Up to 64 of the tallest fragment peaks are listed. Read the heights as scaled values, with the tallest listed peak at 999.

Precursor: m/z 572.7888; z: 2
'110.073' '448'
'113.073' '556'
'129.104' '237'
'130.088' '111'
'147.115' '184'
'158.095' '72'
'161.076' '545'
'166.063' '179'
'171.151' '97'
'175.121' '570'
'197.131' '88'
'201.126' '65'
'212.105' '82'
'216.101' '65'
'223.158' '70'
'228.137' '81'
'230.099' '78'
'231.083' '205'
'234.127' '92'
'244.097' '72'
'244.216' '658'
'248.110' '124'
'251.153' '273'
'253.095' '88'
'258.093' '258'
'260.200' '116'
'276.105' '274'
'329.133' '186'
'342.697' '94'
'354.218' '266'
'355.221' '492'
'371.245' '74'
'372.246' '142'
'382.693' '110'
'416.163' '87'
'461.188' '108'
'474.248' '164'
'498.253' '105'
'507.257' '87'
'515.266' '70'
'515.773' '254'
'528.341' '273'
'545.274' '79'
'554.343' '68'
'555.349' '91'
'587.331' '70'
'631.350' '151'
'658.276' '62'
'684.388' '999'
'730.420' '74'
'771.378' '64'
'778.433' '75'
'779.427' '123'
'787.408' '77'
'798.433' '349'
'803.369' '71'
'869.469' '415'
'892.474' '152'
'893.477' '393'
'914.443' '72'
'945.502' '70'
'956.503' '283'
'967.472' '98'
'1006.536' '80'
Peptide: [+57.0215]-MSANPIANGGR
Estimated confidence: possible
Runners-up: M[+57.0215]SANPIANGGR, unlikely
Localization is not certain.
Neutral mass: 1143.563 Da
Annotation for the first candidate: y1-NH3 at 158.095, a1 at 161.076, y1 at 175.121, a2 at 248.110, b2-H2O at 258.093, b2 at 276.105, b3-H2O at 329.133, y7²⁺ at 342.697, b4 at 461.188, y5 at 474.248, y6 at 587.331, y7 at 684.388, y8 at 798.433, y9 at 869.469, y10 at 956.503

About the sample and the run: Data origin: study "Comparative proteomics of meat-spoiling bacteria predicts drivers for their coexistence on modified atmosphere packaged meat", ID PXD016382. Sample details: material: bacterial cells; medium: meat simulation medium; time: exponential growth phase. Proteins were digested with trypsin. Recorded with HCD fragmentation (instrument: Q Exactive HF-X).